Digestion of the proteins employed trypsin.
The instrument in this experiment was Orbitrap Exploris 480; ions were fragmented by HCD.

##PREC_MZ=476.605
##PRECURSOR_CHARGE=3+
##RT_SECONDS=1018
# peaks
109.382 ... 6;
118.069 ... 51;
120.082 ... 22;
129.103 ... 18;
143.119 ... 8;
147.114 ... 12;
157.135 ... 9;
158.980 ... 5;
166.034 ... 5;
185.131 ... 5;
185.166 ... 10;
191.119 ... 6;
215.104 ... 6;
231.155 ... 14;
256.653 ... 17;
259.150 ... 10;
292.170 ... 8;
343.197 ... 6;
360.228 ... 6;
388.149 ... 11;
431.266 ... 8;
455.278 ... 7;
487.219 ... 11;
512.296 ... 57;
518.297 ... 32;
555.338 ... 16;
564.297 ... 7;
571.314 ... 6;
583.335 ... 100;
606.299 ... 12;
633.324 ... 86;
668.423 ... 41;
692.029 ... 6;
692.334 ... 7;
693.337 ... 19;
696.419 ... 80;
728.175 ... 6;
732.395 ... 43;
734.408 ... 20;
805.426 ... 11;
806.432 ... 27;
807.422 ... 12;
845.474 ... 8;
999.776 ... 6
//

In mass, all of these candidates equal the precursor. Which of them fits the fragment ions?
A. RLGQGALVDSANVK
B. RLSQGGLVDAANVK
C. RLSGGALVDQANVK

A, namely RLGQGALVDSANVK. Tally of matched b and y ions: 13 for A, 3 for B and 3 for C.

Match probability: 0.99
Marked peaks:
* 129.103 = y1-H2O
* 147.114 = y1
* 157.135 = internal-AL-CO
* 185.131 = internal-AL
* 215.104 = internal-VD
* 256.653 = b5^2+
* 292.170 = b6^2+
* 343.197 = y3-NH3
* 360.228 = y3
* 388.149 = internal-DSAN
* 431.266 = y4
* 455.278 = b4
* 512.296 = b5
* 518.297 = y5
* 555.338 = a6
* 583.335 = b6
* 633.324 = y6
* 668.423 = a7
* 696.419 = b7
* 732.395 = y7
* 845.474 = y8